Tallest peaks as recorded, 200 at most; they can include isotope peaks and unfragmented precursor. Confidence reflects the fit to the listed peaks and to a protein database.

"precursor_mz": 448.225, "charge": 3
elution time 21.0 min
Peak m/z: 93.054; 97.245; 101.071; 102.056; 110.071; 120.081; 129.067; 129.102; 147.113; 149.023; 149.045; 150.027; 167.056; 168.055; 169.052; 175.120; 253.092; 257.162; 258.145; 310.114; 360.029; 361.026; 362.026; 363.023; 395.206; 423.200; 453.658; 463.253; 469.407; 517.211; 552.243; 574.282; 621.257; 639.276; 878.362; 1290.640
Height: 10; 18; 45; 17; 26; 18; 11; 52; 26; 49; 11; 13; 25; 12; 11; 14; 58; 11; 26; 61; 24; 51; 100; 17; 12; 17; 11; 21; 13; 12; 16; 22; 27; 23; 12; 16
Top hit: DHGLESLQSTQK
Est. probability: 0.99
Alternatives: none
Modified residues: none; Monoisotopic mass: 1341.6525 Da; Explained intensity: 48%; Cleavages seen: 7 of 11; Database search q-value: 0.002; From protein: Hermansky-Pudlak syndrome 5 protein homolog (Saa4, Q7TMC3); Protein positions: 796-807
Assigned peaks:
101.071  imm. Q
102.056  imm. E
110.071  imm. H
129.102  y1-H2O
147.113  y1
253.092  b2
257.162  y2-H2O
258.145  y2-NH3
310.114  b3
395.206  a4
423.200  b4
463.253  y4
552.243  b5
574.282  y5-NH3
639.276  b6

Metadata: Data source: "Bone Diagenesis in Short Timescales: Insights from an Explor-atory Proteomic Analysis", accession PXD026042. Taxonomy: Rattus rattus. Conditions of this sample: material: limb bone; extract: acid-insoluble guanidine hydrochloride extract. The proteins were cleaved with trypsin. The mass spectrometer used for acquisition was Q Exactive HF.